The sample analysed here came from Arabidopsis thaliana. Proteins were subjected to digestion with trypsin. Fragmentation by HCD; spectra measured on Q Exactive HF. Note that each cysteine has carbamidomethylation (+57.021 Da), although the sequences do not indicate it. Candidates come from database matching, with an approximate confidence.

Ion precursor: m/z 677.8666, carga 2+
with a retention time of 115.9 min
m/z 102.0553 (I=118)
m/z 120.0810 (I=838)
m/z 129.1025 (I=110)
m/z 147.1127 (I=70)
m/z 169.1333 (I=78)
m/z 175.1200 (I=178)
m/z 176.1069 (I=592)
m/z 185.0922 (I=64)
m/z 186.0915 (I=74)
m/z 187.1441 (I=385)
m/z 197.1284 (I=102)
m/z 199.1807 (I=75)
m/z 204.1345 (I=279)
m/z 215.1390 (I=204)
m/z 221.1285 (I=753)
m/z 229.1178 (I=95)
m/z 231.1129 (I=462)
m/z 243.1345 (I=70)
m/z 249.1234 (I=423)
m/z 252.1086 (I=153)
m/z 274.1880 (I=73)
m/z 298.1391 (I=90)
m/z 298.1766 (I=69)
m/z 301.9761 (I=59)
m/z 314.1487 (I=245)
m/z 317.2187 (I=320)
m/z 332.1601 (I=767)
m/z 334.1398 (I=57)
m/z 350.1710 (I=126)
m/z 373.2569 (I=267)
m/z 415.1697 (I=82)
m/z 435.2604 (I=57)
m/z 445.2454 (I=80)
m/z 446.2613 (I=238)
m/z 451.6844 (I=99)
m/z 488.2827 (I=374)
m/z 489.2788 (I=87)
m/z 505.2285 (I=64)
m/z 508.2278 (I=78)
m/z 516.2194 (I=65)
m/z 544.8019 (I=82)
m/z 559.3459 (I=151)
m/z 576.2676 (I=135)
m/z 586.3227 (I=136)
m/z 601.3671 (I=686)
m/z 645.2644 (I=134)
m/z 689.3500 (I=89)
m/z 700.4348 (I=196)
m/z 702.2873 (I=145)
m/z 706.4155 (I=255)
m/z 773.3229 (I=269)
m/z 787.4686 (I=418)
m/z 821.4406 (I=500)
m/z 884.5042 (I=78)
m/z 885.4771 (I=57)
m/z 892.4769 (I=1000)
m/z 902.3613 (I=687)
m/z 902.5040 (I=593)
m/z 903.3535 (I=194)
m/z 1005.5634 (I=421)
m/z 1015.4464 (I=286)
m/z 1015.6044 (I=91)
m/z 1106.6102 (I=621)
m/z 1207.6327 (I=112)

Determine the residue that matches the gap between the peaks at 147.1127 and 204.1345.
The residue mass of glycine (G) is 57.0215, which matches the gap of 57.0218.

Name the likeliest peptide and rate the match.
FTTLADFLELGK, confident, 99%

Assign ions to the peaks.
102.0553 imm. E
120.0810 imm. F
129.1025 y1-H2O
147.1127 y1
187.1441 internal-TL-CO
197.1284 internal-TL-H2O
204.1345 y2
215.1390 internal-TL
221.1285 a2
231.1129 b2-H2O
243.1345 internal-LE
249.1234 b2
317.2187 y3
332.1601 b3-H2O
334.1398 internal-ADF
350.1710 b3
445.2454 b4-H2O
446.2613 y4
505.2285 internal-DFLE
544.8019 y10-H2O++
559.3459 y5
706.4155 y6
821.4406 y7
892.4769 y8
1005.5634 y9
1106.6102 y10

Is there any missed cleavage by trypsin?
Zero.

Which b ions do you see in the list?
b2 and b3.